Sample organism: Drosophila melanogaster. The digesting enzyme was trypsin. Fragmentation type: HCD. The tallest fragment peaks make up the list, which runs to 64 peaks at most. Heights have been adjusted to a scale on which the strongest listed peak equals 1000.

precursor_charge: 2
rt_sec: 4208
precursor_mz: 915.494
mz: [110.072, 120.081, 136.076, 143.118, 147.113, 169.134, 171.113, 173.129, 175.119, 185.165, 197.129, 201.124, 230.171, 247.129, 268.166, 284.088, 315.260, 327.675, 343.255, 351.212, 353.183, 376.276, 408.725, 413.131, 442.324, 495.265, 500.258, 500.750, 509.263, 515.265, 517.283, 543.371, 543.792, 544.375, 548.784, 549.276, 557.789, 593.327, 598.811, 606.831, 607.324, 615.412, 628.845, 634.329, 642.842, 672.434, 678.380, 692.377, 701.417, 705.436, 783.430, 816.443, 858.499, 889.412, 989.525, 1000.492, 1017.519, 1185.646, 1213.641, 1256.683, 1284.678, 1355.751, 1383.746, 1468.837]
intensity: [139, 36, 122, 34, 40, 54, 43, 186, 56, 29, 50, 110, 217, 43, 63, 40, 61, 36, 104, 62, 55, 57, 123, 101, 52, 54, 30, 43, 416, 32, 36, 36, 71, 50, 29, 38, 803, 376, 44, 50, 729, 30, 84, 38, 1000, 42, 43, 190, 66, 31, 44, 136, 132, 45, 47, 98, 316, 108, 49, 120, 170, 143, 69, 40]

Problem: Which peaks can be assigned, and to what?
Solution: 247.129 is y2; 701.417 is b4; 816.443 is b5; 1017.519 is b7; 509.263 is b7++; 557.789 is b8++; 1213.641 is b9; 607.324 is b9++; 1284.678 is b10; 642.842 is b10++; 1383.746 is b11; 692.377 is b11++; 1000.492 is b7-NH3; 500.258 is b7-H2O++; 500.750 is b7-NH3++; 548.784 is b8-H2O++; 549.276 is b8-NH3++; 598.811 is b9-NH3++; 634.329 is b10-NH3++; 783.430 is b13-H2O++; 989.525 is a7; 1185.646 is a9; 1256.683 is a10; 1355.751 is a11; 143.118 is internal VA-CO; 169.134 is internal PV-CO; 171.113 is internal VA; 173.129 is internal IS-CO; 197.129 is internal PV; 201.124 is internal IS; 268.166 is internal PVA; 230.171 is cleaved tag

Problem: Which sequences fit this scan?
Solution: (+229.16)-SRLDDSNPVAVISID (confidence 0.99)

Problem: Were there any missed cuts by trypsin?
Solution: 1; cleavage was missed after R2.